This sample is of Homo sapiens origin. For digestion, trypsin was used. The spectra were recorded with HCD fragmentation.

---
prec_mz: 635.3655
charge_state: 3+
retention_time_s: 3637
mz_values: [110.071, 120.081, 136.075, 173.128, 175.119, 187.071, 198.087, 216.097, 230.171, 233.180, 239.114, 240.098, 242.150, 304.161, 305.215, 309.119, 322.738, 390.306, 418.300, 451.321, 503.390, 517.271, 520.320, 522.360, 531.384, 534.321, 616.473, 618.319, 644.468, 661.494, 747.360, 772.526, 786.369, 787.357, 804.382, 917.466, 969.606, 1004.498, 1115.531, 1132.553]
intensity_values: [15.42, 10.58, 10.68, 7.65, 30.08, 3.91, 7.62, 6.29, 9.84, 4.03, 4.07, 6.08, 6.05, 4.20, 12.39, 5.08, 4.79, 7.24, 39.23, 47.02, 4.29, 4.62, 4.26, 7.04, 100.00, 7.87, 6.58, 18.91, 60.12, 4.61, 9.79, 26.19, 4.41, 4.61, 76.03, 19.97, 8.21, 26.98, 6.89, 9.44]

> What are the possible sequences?
[+304.2071]-LLLQQSIGETNVER 99%

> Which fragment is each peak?
mz,ion
175.119,y1
187.071,internal GE
198.087,internal QS-H2O
216.097,internal QS
242.150,internal LQ
304.161,y2
305.215,tag ion
390.306,a1
418.300,b1
503.390,a2
517.271,y4
531.384,b2
616.473,a3
618.319,y5
644.468,b3
747.360,y6
772.526,b4
786.369,y7-H2O
787.357,y7-NH3
804.382,y7
917.466,y8
969.606,b6-H2O
1004.498,y9
1115.531,y10-NH3
1132.553,y10

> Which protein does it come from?
Zinc finger CCHC domain-containing protein 10 (ZCCHC10, Q8TBK6), residues 85 to 98.